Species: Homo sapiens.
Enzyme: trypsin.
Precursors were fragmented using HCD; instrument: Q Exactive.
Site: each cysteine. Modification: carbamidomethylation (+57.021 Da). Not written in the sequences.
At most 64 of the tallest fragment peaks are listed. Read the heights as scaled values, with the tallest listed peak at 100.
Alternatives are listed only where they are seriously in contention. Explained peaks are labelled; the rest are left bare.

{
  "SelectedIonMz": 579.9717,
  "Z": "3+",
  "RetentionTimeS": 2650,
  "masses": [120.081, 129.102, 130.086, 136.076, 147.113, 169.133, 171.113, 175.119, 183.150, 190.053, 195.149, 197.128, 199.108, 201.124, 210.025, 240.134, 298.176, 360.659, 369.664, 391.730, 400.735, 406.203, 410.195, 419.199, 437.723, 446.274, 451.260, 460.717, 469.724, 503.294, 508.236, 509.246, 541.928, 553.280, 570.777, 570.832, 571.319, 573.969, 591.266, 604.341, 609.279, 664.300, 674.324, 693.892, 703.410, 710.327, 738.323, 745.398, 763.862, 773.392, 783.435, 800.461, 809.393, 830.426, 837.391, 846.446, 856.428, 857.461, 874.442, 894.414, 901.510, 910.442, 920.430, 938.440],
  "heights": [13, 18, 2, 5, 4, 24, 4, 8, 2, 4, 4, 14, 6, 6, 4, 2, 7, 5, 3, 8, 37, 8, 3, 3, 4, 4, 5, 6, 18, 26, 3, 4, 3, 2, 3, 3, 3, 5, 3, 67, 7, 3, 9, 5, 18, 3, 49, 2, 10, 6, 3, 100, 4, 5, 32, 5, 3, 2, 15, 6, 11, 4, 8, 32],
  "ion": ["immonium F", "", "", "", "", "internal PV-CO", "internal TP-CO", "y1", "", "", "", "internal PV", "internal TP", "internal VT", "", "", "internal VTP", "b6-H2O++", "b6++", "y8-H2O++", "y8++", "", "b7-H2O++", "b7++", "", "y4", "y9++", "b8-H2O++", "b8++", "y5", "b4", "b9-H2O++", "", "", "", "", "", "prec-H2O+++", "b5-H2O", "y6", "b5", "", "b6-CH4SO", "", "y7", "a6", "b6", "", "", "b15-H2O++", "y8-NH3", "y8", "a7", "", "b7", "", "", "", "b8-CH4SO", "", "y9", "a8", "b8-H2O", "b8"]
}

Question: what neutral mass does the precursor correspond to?
That works out to 1736.893 Da: (m/z − 1.00728) × 3.

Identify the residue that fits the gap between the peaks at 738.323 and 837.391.
They sit 99.068 apart, and that matches valine (V) (residue mass 99.068).

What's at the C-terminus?
Arginine, i.e. R.

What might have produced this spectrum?
RM(ox)GFTEVTPVTGASLR, 99%

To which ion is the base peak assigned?
The signal at m/z 800.461 is annotated y8: the last 8 residues (PVTGASLR), charge 1+.

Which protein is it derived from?
Double-stranded RNA-specific adenosine deaminase (ADAR, P55265), residues 801 to 816.